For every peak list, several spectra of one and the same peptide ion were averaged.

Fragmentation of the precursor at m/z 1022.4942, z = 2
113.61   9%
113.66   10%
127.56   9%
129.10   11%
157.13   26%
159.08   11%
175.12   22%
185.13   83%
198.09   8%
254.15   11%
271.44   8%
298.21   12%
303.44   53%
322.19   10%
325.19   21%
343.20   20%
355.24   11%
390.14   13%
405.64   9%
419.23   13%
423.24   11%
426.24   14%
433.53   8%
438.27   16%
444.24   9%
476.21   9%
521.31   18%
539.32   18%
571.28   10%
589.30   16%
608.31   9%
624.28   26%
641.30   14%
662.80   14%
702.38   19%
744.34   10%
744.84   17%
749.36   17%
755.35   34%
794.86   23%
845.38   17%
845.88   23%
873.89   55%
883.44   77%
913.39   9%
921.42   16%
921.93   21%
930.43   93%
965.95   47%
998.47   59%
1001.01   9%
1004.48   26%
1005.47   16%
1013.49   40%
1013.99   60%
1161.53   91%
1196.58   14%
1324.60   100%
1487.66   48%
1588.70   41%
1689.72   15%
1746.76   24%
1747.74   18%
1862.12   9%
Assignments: 175.12 is y1 | 322.19 is y2 | 423.24 is y3 | 641.30 is y4 | 755.35 is y5 | 998.47 is y7 | 1324.60 is y9 | 662.80 is y9(2+) | 1487.66 is y10 | 744.34 is y10(2+) | 1588.70 is y11 | 794.86 is y11(2+) | 845.38 is y12(2+) | 1746.76 is y13 | 873.89 is y13(2+) | 930.43 is y14(2+) | 965.95 is y15(2+) | 185.13 is b2 | 298.21 is b3 | 355.24 is b4 | 883.44 is b8 | 1161.53 is b10 | 624.28 is y4-NH3 | 921.42 is y14-H2O(2+) | 921.93 is y14-NH3(2+) | 438.27 is b5-H2O | 539.32 is b6-H2O | 702.38 is b7-H2O | 157.13 is a2 | 1013.49 is p-H2O(2+) | 1013.99 is p-NH3(2+) | 159.08 is GT internal | 343.20 is ALGT internal | 744.84 is y10(2+)+i | 845.88 is y12(2+)+i | 1747.74 is y13+i
Candidate: IALGTTYYYDKNW[Dioxidation]TFR (very high)
Modifications: dioxidation on W13
Chemical formula: C96H134N22O28
Share of listed intensity explained: 76%

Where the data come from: Sampled organism(s): Escherichia coli. The peptide ions were fragmented by HCD.